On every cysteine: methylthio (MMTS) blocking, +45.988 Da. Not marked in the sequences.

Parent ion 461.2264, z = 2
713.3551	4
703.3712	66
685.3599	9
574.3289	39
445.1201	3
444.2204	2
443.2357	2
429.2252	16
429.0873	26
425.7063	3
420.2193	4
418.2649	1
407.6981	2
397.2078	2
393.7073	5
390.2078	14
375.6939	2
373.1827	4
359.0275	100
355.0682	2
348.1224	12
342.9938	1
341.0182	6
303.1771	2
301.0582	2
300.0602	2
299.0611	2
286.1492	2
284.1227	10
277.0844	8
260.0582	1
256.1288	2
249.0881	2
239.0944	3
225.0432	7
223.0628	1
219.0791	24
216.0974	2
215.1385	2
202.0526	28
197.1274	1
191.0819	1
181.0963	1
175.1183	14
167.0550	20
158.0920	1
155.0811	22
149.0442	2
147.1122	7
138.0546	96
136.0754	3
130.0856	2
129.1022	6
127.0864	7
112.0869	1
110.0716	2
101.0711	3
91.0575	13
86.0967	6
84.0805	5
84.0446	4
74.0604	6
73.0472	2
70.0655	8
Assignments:
mz,ion
175.12,y1 +R
303.18,y2 +Q
390.21,y3 +S
574.33,y5 +IA
703.37,y6 +E
425.71,y7²⁺ +M(+15.99)
219.08,b2 +AM(+15.99)
348.12,b3 +E
158.09,y1-NH3
286.15,y2-NH3
373.18,y3-NH3
443.24,y4-H2O
444.22,y4-NH3
685.36,y6-H2O
393.71,y7-CH4SO²⁺
155.08,b2-CH4SO
284.12,b3-CH4SO
397.21,b4-CH4SO
191.08,a2
429.23,prec-CH4SO²⁺
84.04,E-H2O immonium
86.10,L/I immonium
101.07,Q immonium
112.09,R-NH3 immonium
Plausible peptides: {"AM(+15.99)EIASQR": 0.99}
Modifications: oxidation on M2
Elemental formula: C36H64N12O14S
Error: -0.3 ppm
Intensity explained: 40%
Protein match: Serine/threonine-protein kinase RIO1 (RIOK1, Q9BRS2)
Organism: Homo sapiens
Measured neutral mass: 920.438 Da
Residues the ladder does not order: I4-A5

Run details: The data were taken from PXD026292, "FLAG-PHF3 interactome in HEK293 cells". In terms of species, the sample is from Homo sapiens. Protease: trypsin. Peptides were fragmented with HCD and the spectra were recorded on Q Exactive.